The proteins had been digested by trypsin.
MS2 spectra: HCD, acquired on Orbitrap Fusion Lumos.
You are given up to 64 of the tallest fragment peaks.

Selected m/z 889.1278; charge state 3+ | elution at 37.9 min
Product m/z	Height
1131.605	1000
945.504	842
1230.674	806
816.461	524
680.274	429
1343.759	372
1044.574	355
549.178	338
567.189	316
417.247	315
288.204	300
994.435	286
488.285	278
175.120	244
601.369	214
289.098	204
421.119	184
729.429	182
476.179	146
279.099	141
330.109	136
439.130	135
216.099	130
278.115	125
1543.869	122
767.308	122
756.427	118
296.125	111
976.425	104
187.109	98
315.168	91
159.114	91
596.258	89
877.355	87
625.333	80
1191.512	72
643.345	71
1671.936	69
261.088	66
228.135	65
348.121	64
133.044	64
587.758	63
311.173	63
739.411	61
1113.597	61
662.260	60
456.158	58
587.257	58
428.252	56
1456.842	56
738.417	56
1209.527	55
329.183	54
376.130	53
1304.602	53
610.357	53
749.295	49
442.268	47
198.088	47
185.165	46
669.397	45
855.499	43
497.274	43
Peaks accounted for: 175.12 y1 | 288.20 y2 | 417.25 y3 | 488.29 y4 | 601.37 y5 | 729.43 y6 | 816.46 y7 | 945.50 y8 | 1044.57 y9 | 1131.61 y10 | 1230.67 y11 | 1343.76 y12 | 1456.84 y13 | 1543.87 y14 | 1671.94 y15 | 279.10 b2 | 439.13 b3 | 567.19 b4 | 680.27 b5 | 767.31 b6 | 994.44 b8 | 1209.53 b10 | 1113.60 y10-H2O | 261.09 b2-H2O | 421.12 b3-H2O | 549.18 b4-H2O | 662.26 b5-H2O | 749.30 b6-H2O | 877.36 b7-H2O | 976.43 b8-H2O | 1191.51 b10-H2O | 1304.60 b11-H2O | 159.11 internal VS-CO | 187.11 internal VS | 198.09 internal SQ-H2O | 216.10 internal SQ | 228.14 internal QV | 289.10 internal C(cam)Q | 311.17 internal QLS-H2O | 315.17 internal SQV | 329.18 internal QLS | 376.13 internal SC(cam)Q | 428.25 internal LSQV | 442.27 internal QSLI | 133.04 imm. C(cam)
Best match: (fo)-YSC(cam)QLSQVQSLIVSVESQLAEIR
Conf.: 0.55
Also possible: YS(fo)C(cam)QLSQVQSLIVSVESQLAEIR (0.30)
Neutral mass: 2664.362 Da